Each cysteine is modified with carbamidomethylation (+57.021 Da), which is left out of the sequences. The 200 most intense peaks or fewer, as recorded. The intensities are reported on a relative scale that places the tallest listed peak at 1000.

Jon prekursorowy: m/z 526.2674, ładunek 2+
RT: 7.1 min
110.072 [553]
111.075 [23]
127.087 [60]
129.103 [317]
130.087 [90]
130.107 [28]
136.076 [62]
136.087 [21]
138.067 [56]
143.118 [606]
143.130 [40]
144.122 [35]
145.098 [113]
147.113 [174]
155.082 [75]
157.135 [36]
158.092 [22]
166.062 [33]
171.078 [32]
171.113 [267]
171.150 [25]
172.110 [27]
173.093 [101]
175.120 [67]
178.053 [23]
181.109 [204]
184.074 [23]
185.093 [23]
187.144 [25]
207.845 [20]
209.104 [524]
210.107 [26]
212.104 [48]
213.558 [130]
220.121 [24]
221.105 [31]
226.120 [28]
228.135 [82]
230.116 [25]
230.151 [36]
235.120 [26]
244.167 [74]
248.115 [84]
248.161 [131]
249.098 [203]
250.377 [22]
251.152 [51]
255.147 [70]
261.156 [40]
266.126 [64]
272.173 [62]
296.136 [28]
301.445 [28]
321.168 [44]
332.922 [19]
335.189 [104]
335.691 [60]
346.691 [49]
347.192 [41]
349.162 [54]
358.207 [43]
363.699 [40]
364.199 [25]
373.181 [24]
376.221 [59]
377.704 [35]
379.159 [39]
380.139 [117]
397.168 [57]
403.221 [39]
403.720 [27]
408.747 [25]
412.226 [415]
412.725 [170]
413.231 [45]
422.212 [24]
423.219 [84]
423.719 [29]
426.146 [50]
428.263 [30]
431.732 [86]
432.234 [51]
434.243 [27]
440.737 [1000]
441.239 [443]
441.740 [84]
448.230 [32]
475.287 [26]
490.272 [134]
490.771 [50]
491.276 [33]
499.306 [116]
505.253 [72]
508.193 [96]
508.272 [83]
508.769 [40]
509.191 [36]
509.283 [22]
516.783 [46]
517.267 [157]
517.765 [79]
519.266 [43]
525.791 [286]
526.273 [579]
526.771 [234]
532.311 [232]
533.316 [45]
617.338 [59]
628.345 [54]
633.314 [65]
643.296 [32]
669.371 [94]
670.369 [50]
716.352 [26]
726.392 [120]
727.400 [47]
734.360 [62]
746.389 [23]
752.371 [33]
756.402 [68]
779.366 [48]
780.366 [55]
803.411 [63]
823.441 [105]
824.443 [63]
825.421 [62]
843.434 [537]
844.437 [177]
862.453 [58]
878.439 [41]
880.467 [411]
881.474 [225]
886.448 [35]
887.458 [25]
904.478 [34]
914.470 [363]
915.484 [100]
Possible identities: {"HASQEAGVPR": "99%"}
PTMs: none
Molecular formula: C43H70N16O15
Theoretical neutral mass: 1050.5207 Da
Precursor mass error: -0.4 ppm
Matched intensity: 29%
Bond coverage: 7 of 9
Protein: Patatin-like phospholipase domain containing 7a (pnpla7a, A1L2A9)
Protein positions: 62-71
Observed mass: 1050.520 Da
Order not fixed by the main ion series: E5-A6, G7-V8
Identified fragments:
imm H	110.072
imm H+i	111.075
y1-NH3	158.092
y1	175.120
a2	181.109
b2	209.104
b2+i	210.107
AGV internal	228.135
y2-NH3	255.147
y2	272.173
b3	296.136
y4	428.263
precursor-H2O^2	517.267
precursor-H2O^2+i	517.765
precursor^2	526.273
precursor^2+i	526.771
y6	628.345
a8	752.371
y7	756.402
b8	780.366
y8-H2O	825.421
y8	843.434
y8+i	844.437
y9	914.470

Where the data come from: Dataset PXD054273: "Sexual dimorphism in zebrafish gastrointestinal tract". Species: Danio rerio. Sample conditions: material: gastrointestinal tract. Peptides were produced with trypsin as the protease. These are HCD spectra acquired on Q Exactive HF.